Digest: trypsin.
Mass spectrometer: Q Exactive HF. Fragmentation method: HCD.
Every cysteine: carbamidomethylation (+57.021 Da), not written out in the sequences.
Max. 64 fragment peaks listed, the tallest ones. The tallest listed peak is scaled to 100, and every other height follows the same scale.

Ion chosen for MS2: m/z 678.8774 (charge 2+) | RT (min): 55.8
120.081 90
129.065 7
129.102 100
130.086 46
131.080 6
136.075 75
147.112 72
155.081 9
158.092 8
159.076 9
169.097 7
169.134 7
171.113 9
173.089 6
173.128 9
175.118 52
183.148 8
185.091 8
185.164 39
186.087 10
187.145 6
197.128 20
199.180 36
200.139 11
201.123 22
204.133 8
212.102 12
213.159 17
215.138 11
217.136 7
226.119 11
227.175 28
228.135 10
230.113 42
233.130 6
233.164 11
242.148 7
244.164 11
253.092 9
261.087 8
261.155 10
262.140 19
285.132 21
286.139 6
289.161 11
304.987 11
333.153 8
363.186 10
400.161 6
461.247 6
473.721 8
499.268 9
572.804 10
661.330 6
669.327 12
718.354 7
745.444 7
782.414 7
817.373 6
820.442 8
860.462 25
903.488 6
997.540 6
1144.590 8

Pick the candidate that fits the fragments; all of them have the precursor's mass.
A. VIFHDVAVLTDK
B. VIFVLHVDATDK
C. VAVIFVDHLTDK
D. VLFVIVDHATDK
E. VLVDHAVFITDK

Choice A, VIFHDVAVLTDK. Count the b and y ions that match: 11 for A, 8 for B, 4 for C, 8 for D and 6 for E.

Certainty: 99%
Ion assignments:
120.08  immonium F
129.10  y1-H2O
130.09  y1-NH3
147.11  y1
185.16  a2
213.16  b2
262.14  y2
286.14  internal DVA
363.19  y3
400.16  internal FHD
499.27  y9++
572.80  y10++
745.44  y7
782.41  b7
860.46  y8
997.54  y9
1144.59  y10